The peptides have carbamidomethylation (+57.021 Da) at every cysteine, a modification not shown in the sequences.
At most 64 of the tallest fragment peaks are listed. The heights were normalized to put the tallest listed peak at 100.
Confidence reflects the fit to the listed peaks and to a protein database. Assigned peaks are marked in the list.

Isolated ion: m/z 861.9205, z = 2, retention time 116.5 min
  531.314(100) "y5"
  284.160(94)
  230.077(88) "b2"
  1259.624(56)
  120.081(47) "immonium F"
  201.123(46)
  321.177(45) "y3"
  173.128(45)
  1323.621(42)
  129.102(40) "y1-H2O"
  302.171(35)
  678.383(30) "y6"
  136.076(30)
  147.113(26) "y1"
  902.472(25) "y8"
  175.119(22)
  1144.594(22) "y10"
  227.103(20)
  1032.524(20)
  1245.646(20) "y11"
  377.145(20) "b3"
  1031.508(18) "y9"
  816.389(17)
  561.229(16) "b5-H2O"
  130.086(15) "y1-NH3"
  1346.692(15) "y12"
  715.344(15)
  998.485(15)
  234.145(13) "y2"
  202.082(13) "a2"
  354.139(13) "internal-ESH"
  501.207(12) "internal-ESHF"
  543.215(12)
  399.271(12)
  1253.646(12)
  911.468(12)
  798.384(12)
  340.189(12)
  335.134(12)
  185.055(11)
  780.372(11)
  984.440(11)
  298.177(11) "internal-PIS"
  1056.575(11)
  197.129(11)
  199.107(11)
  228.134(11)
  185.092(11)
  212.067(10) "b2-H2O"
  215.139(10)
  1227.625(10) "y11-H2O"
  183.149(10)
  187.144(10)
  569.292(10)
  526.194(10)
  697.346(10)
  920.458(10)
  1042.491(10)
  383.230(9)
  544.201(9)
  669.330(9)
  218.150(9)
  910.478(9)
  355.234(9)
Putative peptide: DNFTTIESHFPISSK, 99%
Mods: none | Monoisotopic mass: 1721.8261 Da | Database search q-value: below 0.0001 | From protein: Putative dynactin subunit (A0A3Q0KGS9) | Location: 382-396 | Taxon: Schistosoma mansoni

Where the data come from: Organism: Schistosoma mansoni. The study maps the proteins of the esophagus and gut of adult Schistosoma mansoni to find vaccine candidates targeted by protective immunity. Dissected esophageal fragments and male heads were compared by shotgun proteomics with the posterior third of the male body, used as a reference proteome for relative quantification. Sample details: material: male head; time: adult, 45 days after mouse infection; sex: male. Digestion protease: trypsin.